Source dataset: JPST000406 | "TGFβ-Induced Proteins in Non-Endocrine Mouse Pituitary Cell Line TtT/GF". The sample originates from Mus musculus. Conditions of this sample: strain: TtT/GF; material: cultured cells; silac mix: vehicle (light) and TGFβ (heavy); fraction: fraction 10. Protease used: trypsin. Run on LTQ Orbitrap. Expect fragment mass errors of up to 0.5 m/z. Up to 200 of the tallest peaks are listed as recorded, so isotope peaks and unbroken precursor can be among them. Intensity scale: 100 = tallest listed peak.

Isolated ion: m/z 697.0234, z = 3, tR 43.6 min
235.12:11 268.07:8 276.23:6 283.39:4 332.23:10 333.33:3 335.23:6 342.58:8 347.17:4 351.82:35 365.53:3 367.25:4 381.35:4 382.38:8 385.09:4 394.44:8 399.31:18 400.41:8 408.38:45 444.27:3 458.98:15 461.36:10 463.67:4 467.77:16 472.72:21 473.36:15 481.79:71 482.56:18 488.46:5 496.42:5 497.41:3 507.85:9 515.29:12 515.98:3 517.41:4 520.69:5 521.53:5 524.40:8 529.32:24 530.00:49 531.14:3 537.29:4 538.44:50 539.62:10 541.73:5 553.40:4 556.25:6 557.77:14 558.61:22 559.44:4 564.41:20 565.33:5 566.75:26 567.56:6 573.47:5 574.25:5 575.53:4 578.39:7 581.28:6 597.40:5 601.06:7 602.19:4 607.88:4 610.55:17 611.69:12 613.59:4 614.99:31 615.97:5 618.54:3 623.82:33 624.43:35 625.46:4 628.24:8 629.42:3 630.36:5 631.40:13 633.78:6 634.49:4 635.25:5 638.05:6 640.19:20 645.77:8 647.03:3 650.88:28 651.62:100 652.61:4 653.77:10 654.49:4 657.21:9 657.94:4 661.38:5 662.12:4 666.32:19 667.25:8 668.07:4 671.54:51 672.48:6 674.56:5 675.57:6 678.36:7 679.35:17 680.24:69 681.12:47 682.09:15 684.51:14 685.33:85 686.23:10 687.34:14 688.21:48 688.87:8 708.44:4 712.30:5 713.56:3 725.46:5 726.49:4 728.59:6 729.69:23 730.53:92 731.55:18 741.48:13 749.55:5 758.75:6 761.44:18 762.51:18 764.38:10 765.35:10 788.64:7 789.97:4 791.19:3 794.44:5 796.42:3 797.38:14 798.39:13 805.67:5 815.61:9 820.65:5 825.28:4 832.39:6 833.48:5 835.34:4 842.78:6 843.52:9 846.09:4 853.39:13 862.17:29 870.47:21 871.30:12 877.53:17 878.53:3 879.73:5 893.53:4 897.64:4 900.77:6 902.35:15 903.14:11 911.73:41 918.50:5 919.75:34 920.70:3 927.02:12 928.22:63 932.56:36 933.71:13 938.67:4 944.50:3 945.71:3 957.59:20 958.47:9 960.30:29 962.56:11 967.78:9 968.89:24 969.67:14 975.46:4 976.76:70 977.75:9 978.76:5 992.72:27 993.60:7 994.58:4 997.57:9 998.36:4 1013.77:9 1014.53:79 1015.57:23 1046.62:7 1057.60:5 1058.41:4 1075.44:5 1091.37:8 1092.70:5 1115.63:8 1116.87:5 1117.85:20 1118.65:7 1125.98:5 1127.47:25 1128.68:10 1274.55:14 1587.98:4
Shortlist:
  HPDSHQLFIGNLPHEVDK[+6.0201] (confident)
Modifications: a heavy SILAC label on K18; Chemical formula: C87[13C]6H139N27O28; Monoisotopic mass: 2088.0484 Da; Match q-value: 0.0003; Observed mass: 2088.048 Da; Order not shown by the fragments: S4-H5, P13-H14
Marked peaks: {"651.62": "y17³⁺", "730.53": "y6", "685.33": "b6-NH3 or y12-H2O²⁺", "1014.53": "y9", "481.79": "b8²⁺", "976.76": "y17²⁺", "680.24": "b12²⁺", "928.22": "y16²⁺", "671.54": "b12-H2O²⁺", "538.44": "b9²⁺", "408.38": "b7²⁺", "911.73": "b16²⁺", "351.82": "b6²⁺", "623.82": "b11²⁺", "614.99": "b11-H2O²⁺", "862.17": "b15²⁺", "566.75": "b10²⁺", "1127.47": "y10", "529.32": "b9-H2O²⁺", "968.89": "b17²⁺", "1015.57": "y9+i", "870.47": "y15²⁺", "957.59": "y8", "564.41": "y10²⁺", "731.55": "y6+i", "797.38": "b14²⁺ or b7-H2O", "1274.55": "y11", "235.12": "b2", "962.56": "b8", "332.23": "b3-H2O", "507.85": "y9²⁺", "843.52": "y7", "958.47": "y8+i", "268.07": "y2", "496.42": "y4", "574.25": "b5", "1075.44": "b9", "367.25": "y3"}